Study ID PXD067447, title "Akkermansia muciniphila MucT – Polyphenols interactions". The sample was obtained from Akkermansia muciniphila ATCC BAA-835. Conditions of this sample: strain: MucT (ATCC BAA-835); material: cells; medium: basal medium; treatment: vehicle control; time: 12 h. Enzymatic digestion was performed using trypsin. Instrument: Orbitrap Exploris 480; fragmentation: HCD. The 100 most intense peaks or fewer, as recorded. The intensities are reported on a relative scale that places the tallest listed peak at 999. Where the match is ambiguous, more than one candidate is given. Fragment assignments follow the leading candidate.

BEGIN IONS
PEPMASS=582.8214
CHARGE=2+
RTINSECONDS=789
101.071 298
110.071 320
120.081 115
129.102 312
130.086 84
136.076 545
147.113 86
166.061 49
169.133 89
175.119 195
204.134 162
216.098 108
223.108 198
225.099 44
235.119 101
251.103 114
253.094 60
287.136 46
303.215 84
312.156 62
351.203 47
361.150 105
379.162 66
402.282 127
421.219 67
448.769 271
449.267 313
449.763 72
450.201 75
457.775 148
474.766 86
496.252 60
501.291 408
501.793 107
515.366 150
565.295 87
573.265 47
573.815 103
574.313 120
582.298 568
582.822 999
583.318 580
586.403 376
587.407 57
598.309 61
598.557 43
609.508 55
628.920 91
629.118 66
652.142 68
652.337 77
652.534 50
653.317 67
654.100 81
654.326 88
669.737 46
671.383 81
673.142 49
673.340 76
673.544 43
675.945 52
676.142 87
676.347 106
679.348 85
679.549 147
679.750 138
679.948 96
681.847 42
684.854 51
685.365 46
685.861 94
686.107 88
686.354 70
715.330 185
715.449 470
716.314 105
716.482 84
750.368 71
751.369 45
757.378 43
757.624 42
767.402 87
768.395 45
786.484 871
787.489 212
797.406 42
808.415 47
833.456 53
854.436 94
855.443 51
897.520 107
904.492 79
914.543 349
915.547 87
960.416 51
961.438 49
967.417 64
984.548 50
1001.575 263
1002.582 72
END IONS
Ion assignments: 175.12 (y1 +R); 303.22 (y2 +K); 402.28 (y3 +V); 515.37 (y4 +L); 586.40 (y5 +A); 715.45 (y6 +E); 786.48 (y7 +A); 914.54 (y8 +Q); 457.78 (y8(2+)); 1001.58 (y9 +S); 501.29 (y9(2+)); 251.10 (b2 +YS); 379.16 (b3 +Q); 450.20 (b4 +A); 897.52 (y8-NH3); 448.77 (y8-H2O(2+)); 984.55 (y9-NH3); 361.15 (b3-H2O); 223.11 (a2); 573.82 (parent-H2O(2+)); 574.31 (parent-NH3(2+)); 582.82 (parent(2+)); 216.10 (internal SQ); 287.14 (internal SQA); 101.07 (imm. Q); 136.08 (imm. Y); 501.79 (y9(2+) isotope); 583.32 (parent(2+) isotope); 587.41 (y5 isotope); 787.49 (y7 isotope); 915.55 (y8 isotope); 1002.58 (y9 isotope)
Best candidate: YSQAEALVKR
Certainty: firm
Mods: none
Calculated mass: 1163.6299 Da
Mass error: -1.4 ppm
Share of listed intensity explained: 56%
Backbone bonds with an ion: 9 of 9
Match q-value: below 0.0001
Observed mass: 1163.628 Da
Stretches of unproven order: none